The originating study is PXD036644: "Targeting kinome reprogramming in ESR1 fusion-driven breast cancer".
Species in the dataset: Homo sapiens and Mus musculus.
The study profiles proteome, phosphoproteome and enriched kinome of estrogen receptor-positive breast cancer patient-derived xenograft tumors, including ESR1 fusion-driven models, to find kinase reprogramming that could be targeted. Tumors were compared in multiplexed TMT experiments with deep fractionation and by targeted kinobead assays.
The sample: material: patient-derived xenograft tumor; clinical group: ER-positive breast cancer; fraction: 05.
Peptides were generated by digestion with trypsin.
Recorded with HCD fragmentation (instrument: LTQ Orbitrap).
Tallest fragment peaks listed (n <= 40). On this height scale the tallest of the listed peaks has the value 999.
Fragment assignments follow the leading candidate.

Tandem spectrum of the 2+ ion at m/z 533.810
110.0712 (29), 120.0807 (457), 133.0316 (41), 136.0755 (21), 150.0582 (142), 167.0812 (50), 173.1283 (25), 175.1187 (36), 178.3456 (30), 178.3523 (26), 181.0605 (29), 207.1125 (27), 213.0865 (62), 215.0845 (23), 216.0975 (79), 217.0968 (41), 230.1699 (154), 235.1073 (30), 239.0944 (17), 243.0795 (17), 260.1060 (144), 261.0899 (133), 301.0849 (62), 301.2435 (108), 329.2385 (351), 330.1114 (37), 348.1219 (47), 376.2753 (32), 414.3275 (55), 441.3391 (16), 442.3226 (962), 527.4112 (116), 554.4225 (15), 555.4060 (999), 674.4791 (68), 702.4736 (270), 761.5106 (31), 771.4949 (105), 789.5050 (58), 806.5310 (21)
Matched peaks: 555.4060 -> b3; 442.3226 -> b2; 120.0807 -> imm F; 329.2385 -> b1; 702.4736 -> b4; 230.1699 -> cleaved tag; 260.1060 -> y2-H2O; 150.0582 -> y1; 261.0899 -> y2-NH3; 527.4112 -> a3; 301.2435 -> a1; 771.4949 -> b5-H2O; 216.0975 -> internal-SQ; 674.4791 -> a4; 789.5050 -> b5; 414.3275 -> a2; 348.1219 -> y3-NH3; 217.0968 -> internal-FS-H2O; 761.5106 -> a5; 235.1073 -> internal-FS; 207.1125 -> internal-FS-CO
Interpretation: [TMT6plex]-VLIFSQM - 0.98
Mods: a TMT 6/10/11-plex tag on the N-terminus
Chemical formula: C47[13C]4H84N9[15N]O12S
Calculated monoisotopic mass: 1065.6095 Da
Explained intensity: 88%
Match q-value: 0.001
Precursor neutral mass: 1065.605 Da